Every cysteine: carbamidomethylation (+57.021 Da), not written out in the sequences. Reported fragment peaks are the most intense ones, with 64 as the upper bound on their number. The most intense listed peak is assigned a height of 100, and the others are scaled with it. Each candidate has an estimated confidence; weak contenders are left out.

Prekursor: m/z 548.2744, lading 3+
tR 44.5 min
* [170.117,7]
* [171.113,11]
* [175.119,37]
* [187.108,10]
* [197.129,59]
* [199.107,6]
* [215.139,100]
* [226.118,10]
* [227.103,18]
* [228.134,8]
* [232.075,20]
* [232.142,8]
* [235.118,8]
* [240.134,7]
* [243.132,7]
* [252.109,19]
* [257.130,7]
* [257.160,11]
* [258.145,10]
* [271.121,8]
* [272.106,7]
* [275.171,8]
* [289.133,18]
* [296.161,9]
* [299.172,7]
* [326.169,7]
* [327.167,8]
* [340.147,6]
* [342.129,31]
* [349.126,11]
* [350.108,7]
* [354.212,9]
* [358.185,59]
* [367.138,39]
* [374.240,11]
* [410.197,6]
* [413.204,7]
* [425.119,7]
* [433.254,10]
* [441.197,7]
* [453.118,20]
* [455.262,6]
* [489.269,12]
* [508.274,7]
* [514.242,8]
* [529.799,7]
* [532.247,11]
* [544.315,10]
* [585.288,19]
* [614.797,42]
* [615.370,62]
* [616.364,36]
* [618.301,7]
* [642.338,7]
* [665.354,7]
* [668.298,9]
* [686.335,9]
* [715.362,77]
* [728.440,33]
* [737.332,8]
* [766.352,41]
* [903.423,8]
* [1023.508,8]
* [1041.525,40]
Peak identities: 275.17 -> y2 +QK, 374.24 -> y3 +V, 489.27 -> y4 +D, 618.30 -> y5 +E, 715.36 -> y6 +P, 358.19 -> y6(2+), 1041.53 -> y10, 243.13 -> b2 +EI, 257.16 -> y2-18, 258.15 -> y2-17, 1023.51 -> y10-18, 296.16 -> b3-18, 215.14 -> a2, 226.12 -> PAG internal, 327.17 -> PAGT internal, 342.13 -> PED internal, 354.21 -> KPAG internal, 441.20 -> PEDV internal
Putative peptide: EIACKPAGTPEDVQK 0.99
Chemical formula: C69H115N19O25S
Precursor error: -1.1 ppm
Intensity explained: 37%
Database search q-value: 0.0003
From protein: Malonyl CoA-acyl carrier protein transacylase (fabD, Q5LR55)
Neutral mass: 1641.801 Da
Order taken from the database: E1-I2, A3-K5, P6-T9, Q14-K15

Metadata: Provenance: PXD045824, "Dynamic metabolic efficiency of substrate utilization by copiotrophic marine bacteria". The study's record names Alteromonas macleodii and Ruegeria pomeroyi DSS-3. Sample details: strain: DSS-3; material: cells; medium: acetate. Proteolysis was carried out with trypsin. Source instrument: Orbitrap Fusion.